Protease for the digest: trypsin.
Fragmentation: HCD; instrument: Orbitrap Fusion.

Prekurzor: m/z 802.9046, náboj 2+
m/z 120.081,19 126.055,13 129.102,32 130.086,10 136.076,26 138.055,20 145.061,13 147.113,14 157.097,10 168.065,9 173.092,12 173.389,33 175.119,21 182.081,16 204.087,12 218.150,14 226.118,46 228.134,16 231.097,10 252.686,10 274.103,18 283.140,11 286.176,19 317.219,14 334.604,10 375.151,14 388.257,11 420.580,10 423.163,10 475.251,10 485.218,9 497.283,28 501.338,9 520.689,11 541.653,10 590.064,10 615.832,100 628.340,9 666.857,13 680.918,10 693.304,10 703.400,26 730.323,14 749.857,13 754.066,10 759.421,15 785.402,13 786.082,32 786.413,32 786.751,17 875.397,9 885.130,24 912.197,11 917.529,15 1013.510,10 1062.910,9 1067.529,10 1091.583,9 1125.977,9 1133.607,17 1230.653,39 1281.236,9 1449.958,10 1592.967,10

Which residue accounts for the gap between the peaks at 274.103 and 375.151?
A gap of 101.048 fits threonine (T), residue mass 101.048.

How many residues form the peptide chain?
The peptide has 16 residues.

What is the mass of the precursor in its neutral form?
Computed: 1603.795 Da. Method: (m/z − 1.00728) × 2.

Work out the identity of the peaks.
129.102 [y1-H2O+], 130.086 [y1-NH3+], 145.061 [b2+], 147.113 [y1+], 218.150 [y2+], 274.103 [b3+], 317.219 [y3+], 375.151 [b4+], 388.257 [y4+], 501.338 [y5+], 615.832 [y12++], 703.400 [y7+], 917.529 [y9+], 1133.607 [y11+], 1230.653 [y12+]

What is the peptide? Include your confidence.
SGETPDTTISDLAVAK
Probability correct: 99%

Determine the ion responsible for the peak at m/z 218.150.
Peak at m/z 218.150, assigned y2+: the last 2 residues (AK), charge 1+.

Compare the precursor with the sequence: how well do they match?
Theory gives m/z 802.9043; the error is then +0.3 ppm.

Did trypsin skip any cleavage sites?
Missed sites: 0.